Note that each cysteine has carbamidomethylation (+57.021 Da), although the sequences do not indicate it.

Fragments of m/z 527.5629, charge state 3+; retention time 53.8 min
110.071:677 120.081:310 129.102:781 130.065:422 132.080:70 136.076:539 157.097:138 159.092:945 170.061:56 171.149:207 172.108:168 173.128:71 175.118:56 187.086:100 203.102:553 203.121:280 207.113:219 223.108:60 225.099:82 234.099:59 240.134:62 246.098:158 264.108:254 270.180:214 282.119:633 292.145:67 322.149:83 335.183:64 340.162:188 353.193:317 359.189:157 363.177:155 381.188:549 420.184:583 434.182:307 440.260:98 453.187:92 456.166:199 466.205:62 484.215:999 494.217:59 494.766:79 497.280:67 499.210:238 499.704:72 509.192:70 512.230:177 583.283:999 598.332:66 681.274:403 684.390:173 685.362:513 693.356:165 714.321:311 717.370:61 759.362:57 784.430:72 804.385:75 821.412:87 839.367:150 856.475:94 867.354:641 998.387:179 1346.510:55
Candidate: CGTHAPGWMVGSHPS
ID confidence: confident
Modified residues: only the fixed ones; Chemical formula: C67H97N21O20S2; Precursor error: +0.5 ppm; Share of listed intensity explained: 60%; Bond coverage: 8 of 14; Neutral mass: 1579.667 Da; Termini: one end was not made by the enzyme; Order taken from the database: C1-H4, P6-G7, G11-S12, P14-S15
Marked peaks:
ion	m/z
imm(H)	110.071
internal-VG-CO	129.102
internal-VG	157.097
imm(W)	159.092
y2	203.102
internal-SH	225.099
b5 2+	264.108
internal-GSH	282.119
y6 2+	292.145
y3-H2O	322.149
y3	340.162
internal-HAPG	363.177
internal-VGSH	381.188
b8 2+	434.182
b4	456.166
y5-H2O	466.205
y5	484.215
b9 2+	499.704
b5-H2O	509.192
y6	583.283
b7	681.274
y7	714.321
a8	839.367
b8	867.354
b9	998.387

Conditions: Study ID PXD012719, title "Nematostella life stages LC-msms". In terms of species, the sample is from Nematostella vectensis. Proteolytic enzyme: trypsin. Instrument used: Q Exactive. Fragmentation used: HCD.